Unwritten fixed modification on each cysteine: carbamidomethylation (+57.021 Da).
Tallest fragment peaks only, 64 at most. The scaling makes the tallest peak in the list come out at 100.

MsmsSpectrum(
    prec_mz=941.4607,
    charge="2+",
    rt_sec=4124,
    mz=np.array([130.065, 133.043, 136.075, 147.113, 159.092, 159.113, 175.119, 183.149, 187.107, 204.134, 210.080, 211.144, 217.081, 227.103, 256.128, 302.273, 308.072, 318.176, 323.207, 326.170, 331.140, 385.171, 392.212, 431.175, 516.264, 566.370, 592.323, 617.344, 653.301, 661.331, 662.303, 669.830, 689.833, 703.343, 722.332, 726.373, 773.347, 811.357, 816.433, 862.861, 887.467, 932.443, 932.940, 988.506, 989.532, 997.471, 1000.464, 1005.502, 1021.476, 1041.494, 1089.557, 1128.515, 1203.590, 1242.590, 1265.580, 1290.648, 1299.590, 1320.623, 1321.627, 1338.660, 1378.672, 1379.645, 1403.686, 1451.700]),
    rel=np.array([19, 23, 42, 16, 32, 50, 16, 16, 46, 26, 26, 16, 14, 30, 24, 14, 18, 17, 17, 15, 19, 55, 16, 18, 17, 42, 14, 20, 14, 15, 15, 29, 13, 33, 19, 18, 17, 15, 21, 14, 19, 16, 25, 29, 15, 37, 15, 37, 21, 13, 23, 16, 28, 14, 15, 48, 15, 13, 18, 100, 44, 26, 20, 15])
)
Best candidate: SVS(fo)ELPIMHQDWLNGK
Confidence: tentative
Explained peaks: 147.113 y1+; 204.134 y2+; 318.176 y3+; 617.344 y5+; 997.471 y8+; 1128.515 y9+; 1338.660 y11+; 669.830 y11++; 726.373 y12++; 187.107 b2+; 431.175 b4+; 1265.580 b11+; 1321.627 y11-NH3+; 661.331 y11-NH3++; 159.113 a2+; 932.443 p-H2O++; 932.940 p-NH3++; 722.332 int. PIMHQD; 159.092 imm. W

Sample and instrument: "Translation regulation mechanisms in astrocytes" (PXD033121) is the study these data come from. The sample is from Mus musculus. Enzyme used for proteolysis: trypsin. Acquisition details: instrument Q Exactive HF, fragmentation HCD.